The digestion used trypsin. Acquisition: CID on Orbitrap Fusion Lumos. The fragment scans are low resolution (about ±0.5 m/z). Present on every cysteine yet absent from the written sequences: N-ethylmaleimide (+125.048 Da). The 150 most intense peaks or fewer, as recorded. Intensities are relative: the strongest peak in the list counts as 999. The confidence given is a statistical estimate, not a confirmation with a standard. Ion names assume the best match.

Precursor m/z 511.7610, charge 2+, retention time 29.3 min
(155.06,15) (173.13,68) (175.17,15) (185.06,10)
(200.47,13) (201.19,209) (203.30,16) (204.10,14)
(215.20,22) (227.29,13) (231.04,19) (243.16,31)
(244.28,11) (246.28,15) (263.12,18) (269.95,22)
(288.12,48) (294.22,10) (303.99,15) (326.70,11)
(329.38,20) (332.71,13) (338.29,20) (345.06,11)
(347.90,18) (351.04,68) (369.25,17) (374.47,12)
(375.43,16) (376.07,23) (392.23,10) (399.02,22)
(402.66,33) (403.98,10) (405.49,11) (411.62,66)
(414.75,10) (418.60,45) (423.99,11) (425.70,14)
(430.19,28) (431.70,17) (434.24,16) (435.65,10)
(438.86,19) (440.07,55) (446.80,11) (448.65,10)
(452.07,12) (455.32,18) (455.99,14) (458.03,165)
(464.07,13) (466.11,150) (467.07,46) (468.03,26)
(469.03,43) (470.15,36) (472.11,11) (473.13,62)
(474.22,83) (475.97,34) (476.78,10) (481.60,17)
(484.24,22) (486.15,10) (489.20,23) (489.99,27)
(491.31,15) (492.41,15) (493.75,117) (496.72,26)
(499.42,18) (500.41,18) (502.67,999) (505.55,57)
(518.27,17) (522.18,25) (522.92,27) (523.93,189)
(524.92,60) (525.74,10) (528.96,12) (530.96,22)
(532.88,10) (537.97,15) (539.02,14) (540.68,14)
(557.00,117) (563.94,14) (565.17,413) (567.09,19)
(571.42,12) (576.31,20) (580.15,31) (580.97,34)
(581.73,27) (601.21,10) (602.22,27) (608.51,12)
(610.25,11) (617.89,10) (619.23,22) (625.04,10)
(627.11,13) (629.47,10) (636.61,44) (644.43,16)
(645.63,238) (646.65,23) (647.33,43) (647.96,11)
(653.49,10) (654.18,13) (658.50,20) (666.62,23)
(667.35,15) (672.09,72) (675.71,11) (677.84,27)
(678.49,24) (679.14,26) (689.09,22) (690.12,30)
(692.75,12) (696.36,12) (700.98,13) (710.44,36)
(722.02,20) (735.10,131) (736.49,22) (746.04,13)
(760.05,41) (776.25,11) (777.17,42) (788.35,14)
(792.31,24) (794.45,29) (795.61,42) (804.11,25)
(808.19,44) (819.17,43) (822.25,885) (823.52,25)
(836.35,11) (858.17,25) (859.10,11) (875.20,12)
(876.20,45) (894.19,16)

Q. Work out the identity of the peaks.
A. y3 (351.04); y4 (466.11); y5 (565.17); y7 (735.10); y8 (822.25); b5 (458.03); b6 (557.00); b7 (672.09); b8 (819.17); b9 (876.20); b3-H2O (269.95); b5-H2O (440.07); b9-H2O (858.17); prec-H2O^2 (502.67); y4+i (467.07); b9-H2O+i (859.10)

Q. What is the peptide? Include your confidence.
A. AESGIVDFGK
Match confidence: very high
Close rivals: nothing close